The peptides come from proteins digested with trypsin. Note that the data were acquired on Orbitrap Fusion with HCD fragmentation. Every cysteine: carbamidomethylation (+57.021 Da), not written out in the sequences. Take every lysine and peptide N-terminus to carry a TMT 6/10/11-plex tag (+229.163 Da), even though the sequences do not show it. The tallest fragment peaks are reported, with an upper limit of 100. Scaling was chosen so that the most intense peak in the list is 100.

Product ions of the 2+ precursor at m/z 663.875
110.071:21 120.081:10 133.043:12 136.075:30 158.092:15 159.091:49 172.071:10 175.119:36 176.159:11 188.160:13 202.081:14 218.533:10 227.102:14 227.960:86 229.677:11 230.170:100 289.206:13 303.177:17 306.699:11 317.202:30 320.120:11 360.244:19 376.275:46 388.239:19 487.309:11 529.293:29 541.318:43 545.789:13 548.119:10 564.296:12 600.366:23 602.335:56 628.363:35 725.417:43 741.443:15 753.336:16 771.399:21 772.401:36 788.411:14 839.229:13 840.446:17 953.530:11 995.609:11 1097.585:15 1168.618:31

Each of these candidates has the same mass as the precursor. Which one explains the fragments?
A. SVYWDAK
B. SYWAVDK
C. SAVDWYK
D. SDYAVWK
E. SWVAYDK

The answer is C.

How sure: 99%
Explained peaks: Y immonium 136.075, W immonium 159.091, cleaved tag 230.170, a1+ 289.206, b1+ 317.202, a2+ 360.244, y1+ 376.275, b2+ 388.239, b3+ 487.309, b4+ 602.335, y3+ 725.417, b5+ 788.411, y4+ 840.446